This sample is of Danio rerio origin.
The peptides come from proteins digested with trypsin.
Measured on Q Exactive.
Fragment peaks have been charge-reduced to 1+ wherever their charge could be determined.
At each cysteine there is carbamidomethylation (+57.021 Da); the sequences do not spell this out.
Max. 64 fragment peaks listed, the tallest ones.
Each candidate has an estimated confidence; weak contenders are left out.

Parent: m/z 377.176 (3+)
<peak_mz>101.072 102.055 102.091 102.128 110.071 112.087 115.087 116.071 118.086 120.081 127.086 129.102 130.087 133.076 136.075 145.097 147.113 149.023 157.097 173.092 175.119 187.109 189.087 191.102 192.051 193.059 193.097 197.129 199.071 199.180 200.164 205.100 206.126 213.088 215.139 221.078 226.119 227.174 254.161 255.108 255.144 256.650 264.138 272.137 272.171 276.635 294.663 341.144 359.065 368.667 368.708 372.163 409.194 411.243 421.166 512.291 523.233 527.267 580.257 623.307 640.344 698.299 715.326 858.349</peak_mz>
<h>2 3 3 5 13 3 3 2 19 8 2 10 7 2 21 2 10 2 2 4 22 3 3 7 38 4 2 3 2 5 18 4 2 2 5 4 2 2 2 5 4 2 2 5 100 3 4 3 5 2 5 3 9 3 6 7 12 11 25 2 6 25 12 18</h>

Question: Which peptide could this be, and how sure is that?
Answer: DRHNGYDPR
How sure: high, 99%

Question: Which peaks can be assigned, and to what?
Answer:
mz,ion
272.171,y2
580.257,b5
175.119,y1
136.075,imm Y
858.349,b7
110.071,imm H
523.233,b4
409.194,b3
421.166,b7-NH3²⁺
272.137,b2
255.108,b2-NH3
255.144,y2-NH3
205.100,b3²⁺
112.087,imm R-NH3
372.163,b6²⁺
254.161,y2-H2O
213.088,DP internal

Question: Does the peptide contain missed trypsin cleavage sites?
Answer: missed=1; after R2.

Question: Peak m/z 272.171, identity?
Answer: The ion y2 gives the peak at m/z 272.171; it corresponds to the last 2 residues (PR), charge 1+.

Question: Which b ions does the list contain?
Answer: b2, b3, b4, b5, b6 and b7.

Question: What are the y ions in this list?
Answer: y1 and y2.